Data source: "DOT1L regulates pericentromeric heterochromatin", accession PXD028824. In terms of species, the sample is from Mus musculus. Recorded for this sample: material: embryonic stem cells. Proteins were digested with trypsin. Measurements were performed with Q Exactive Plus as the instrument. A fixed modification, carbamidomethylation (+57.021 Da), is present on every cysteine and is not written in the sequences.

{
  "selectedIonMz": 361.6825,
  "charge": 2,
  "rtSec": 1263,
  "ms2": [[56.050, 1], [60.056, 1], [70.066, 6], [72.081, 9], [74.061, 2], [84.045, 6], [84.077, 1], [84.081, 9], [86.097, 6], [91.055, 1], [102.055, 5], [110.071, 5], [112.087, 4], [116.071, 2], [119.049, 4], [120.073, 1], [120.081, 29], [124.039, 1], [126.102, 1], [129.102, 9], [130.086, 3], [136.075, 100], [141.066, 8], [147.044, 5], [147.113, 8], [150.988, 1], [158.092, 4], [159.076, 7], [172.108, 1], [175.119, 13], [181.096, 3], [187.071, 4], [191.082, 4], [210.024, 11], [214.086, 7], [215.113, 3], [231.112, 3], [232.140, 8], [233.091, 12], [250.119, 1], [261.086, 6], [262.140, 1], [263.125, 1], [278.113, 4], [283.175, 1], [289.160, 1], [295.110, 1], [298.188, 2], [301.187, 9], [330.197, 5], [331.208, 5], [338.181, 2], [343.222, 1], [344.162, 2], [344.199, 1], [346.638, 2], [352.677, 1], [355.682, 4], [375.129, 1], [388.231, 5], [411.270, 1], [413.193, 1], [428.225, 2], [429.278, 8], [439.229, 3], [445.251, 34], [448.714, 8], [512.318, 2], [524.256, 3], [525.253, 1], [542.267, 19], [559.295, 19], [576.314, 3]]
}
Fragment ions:
y1	175.119
y2	232.140
y3	331.208
y4	388.231
y5	445.251
y6	559.295
b2	278.113
y1-NH3	158.092
y2-NH3	215.113
y5-NH3	428.225
y6-NH3	542.267
b2-NH3	261.086
b4-NH3	375.129
a2	250.119
precursor-H2O++	352.677
Imm-V	72.081
Imm-R-NH3	112.087
Imm-Y	136.075
Suggested sequence: YNGGVGR
Confidence in the match: near certain
Modified residues: none; Chemical formula: C30H47N11O10; Calculated mass: 721.3507 Da; Precursor error: -0.4 ppm; Share of listed intensity explained: 50%; From protein: Large ribosomal subunit protein uL22 (Rpl17, Q9CPR4); Residues: 63-69; Species: Mus musculus; Order not fixed by the main ion series: none